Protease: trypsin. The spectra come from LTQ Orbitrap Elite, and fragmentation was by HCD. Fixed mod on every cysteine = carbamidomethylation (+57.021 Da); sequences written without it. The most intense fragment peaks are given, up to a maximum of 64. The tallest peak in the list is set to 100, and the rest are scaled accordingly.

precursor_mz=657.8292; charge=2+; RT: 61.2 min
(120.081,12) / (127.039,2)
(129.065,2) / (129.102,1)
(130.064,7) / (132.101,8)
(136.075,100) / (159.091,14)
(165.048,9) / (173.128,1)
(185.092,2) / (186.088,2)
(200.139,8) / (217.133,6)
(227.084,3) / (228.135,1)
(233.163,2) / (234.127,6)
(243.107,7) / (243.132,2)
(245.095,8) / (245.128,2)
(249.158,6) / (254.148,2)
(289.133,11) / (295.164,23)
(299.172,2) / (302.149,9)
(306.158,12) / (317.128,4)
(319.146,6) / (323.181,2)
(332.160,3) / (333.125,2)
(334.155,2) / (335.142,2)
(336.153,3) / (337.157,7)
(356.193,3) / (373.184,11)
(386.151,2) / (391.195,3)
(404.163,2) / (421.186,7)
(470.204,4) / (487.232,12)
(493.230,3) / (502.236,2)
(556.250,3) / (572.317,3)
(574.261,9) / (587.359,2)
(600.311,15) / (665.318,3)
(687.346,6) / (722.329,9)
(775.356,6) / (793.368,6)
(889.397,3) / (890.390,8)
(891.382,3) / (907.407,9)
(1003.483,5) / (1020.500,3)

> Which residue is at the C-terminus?
It is leucine or isoleucine (L/I).

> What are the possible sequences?
WFSPFGANLYL - confident

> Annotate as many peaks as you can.
136.075 (Y immonium); 295.164 (y2); 600.311 (int PFGANL); 159.091 (W immonium); 306.158 (a2); 487.232 (int PFGAN); 120.081 (F immonium); 373.184 (int PFGA); 302.149 (int PFG); 907.407 (b8); 722.329 (b6); 132.101 (y1); 890.390 (b8-NH3); 200.139 (int NL-CO); 421.186 (b3); 243.107 (int GAN); 793.368 (b7); 217.133 (int PF-CO); 775.356 (b7-H2O); 1020.500 (b9); 332.160 (int FSP); 665.318 (b5); 889.397 (b8-H2O); 356.193 (int GANL); 391.195 (int NLY); 129.065 (int GA); 186.088 (int AN); 245.128 (int PF); 299.172 (int ANL); 334.155 (b2); 185.092 (int SP); 228.135 (int NL)

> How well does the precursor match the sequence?
theoretical_mz=657.8295; error=-0.5 ppm.

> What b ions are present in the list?
b2, b3, b5, b6, b7, b8 and b9.